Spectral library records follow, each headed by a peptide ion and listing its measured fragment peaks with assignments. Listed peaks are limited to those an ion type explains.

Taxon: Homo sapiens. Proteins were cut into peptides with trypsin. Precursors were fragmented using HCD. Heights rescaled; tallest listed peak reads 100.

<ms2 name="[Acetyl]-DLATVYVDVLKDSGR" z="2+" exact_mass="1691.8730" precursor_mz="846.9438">
<mz_array>201.123 243.134 253.119 271.128 319.173 324.156 342.165 425.203 434.203 443.212 524.270 542.281 562.294 576.306 625.846 675.378 676.364 889.472 988.540 1151.604 1250.671 1351.721</mz_array>
<intensity_array>6 64 8 65 16 6 44 53 8 38 43 14 10 12 7 18 14 40 47 100 45 37</intensity_array>
<assignment>"internal TV" "a2" "b2-H2O" "b2" "y3" "b3-H2O" "b3" "b4-H2O" "y4" "b4" "b5-H2O" "b5" "y5" "y10 2+" "y11 2+" "y6" "y12 2+" "y8" "y9" "y10" "y11" "y12"</assignment>
</ms2>
Probability correct: 99%